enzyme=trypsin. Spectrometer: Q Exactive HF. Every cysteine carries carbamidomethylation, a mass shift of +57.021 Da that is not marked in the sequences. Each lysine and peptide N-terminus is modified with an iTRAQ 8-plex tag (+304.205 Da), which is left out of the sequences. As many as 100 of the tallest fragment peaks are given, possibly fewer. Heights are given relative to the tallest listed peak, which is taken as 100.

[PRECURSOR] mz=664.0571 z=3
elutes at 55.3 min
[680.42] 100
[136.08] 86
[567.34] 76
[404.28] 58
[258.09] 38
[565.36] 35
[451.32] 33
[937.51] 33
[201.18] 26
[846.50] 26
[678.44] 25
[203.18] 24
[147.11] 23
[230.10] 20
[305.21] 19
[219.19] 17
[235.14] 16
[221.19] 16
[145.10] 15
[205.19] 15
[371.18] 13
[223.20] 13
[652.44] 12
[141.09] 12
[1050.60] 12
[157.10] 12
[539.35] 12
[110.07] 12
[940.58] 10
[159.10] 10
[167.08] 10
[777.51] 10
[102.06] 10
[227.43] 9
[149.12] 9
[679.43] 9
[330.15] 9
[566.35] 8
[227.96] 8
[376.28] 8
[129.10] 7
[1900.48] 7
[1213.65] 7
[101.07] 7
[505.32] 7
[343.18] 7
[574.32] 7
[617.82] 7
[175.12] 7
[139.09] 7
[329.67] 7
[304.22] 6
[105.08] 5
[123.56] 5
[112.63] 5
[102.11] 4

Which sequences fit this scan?
  VYIPCIYVLNK, 0.99

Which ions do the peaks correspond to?
b_3 at 680.42; immonium Y at 136.08; b_2 at 567.34; b_1 at 404.28; int(PC) at 258.09; y_2 at 565.36; y_1 at 451.32; b_5 at 937.51; y_3 at 678.44; int(PC-CO) at 230.10; intact tag at 305.21; a_3 at 652.44; b_6 at 1050.60; a_2 at 539.35; y_5 at 940.58; y_4 at 777.51; a_1 at 376.28; b_7 at 1213.65

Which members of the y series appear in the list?
y1, y2, y3, y4 and y5.